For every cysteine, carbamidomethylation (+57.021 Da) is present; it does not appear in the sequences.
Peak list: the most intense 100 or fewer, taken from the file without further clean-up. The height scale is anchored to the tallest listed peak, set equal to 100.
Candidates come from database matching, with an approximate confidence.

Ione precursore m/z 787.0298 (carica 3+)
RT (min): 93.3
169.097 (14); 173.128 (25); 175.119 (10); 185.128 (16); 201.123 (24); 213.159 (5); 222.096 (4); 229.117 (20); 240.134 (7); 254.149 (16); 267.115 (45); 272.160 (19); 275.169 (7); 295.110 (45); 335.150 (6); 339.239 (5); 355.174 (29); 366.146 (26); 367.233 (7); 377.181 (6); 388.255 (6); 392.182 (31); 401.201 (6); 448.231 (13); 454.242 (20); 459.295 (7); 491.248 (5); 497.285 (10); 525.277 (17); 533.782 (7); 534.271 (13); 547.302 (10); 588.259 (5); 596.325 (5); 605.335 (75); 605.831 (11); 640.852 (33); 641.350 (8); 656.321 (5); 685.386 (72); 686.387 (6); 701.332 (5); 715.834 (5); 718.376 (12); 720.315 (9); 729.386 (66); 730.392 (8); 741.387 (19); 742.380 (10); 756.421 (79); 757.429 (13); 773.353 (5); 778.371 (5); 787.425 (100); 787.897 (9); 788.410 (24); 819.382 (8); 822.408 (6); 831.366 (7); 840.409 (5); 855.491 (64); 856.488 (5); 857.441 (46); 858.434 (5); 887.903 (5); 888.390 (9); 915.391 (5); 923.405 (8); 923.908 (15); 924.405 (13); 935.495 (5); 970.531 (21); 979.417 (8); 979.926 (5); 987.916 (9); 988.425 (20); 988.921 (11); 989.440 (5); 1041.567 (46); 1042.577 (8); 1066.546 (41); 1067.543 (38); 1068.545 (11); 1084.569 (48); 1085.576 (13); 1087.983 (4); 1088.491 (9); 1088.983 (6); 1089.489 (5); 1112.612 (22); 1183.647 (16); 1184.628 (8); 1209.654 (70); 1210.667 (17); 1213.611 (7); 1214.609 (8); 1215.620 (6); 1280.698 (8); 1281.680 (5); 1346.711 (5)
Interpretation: ALSIEADDNGCFPLDGHVLCR
Match confidence: 0.90
Mass error: -2.4 ppm
Share of listed intensity explained: 19%
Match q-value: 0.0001
Observed mass: 2358.068 Da
Order taken from the database: A1-L2, A6-N9, G10-C11, P13-D15, G16-H17
Fragment assignments: 175.119: y1, 185.128: b2, 254.149: b3-H2O, 272.160: b3, 335.150: y2, 367.233: b4-H2O, 448.231: y3, 533.782: y9++, 547.302: y4, 715.834: y12++, 741.387: y6, 923.405: y16++, 923.908: y16++ M+1, 924.405: y16++ M+2, 979.417: y17-NH3++, 979.926: y17-NH3++ M+1, 987.916: y17++, 988.425: y17++ M+1, 988.921: y17++ M+2, 1066.546: y9, 1067.543: y9 M+1, 1068.545: y9 M+2, 1087.983: y19++, 1088.491: y19++ M+1, 1213.611: y10, 1214.609: y10 M+1, 1215.620: y10 M+2
Probable second peptide in the scan: MYAPAWVAPEALQK (2+, m/z 787.90): 275.169: y2, 295.110: b2, 366.146: b3, 388.255: y3, 459.295: y4, 685.386: y6, 720.315: b6, 756.421: y7, 819.382: b7, 855.491: y8, 1041.567: y9, 1112.612: y10, 1209.654: y11, 1280.698: y12

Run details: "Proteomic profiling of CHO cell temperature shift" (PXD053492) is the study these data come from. In terms of species, the sample is from Cricetulus griseus. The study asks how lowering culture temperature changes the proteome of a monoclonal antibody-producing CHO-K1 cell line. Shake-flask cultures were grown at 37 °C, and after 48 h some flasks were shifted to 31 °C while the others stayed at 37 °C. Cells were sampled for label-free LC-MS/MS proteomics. Sample conditions: strain: CHO-K1 (monoclonal antibody producing); material: cells; medium: SFM-II; treatment: temperature shift to 31 °C. Digestion of the proteins employed trypsin. Fragmentation: HCD; instrument: Orbitrap Eclipse.